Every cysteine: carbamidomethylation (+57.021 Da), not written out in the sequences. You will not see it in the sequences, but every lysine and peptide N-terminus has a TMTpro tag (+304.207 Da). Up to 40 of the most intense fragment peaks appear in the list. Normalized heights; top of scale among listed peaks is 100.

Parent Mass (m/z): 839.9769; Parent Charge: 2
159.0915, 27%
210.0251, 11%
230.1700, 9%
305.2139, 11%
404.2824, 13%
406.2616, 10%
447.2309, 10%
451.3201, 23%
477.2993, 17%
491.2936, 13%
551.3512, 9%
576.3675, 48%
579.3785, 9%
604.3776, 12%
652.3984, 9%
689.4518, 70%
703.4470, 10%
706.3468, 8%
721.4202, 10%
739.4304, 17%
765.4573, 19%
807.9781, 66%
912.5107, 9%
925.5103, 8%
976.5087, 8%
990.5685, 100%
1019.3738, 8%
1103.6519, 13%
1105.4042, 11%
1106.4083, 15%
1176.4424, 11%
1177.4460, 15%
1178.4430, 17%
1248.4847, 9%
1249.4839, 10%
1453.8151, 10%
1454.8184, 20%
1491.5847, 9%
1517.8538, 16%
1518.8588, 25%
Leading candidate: WIVSQM[Oxidation]YK (fairly confident, 90%)
Precursor error: -1.0 ppm
Cleavages seen: 4 of 7
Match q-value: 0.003
Taxon: Mus musculus
Annotation: 451.3201: y1; 976.5087: y5; 491.2936: b1; 604.3776: b2; 703.4470: b3; 912.5107: y5-CH4SO; 807.9781: precursor-CH4SO(2+); 159.0915: imm W; 305.2139: cleaved tag

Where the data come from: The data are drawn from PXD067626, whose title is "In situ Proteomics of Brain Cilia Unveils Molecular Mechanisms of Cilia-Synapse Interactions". organism=Mus musculus. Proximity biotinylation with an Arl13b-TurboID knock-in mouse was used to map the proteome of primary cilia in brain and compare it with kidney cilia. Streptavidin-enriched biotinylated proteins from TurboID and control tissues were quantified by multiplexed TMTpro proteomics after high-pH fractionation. Sample details: extract: streptavidin-enriched biotinylated proteins; fraction: fraction 11. Protease used: trypsin. Spectra were acquired by HCD fragmentation.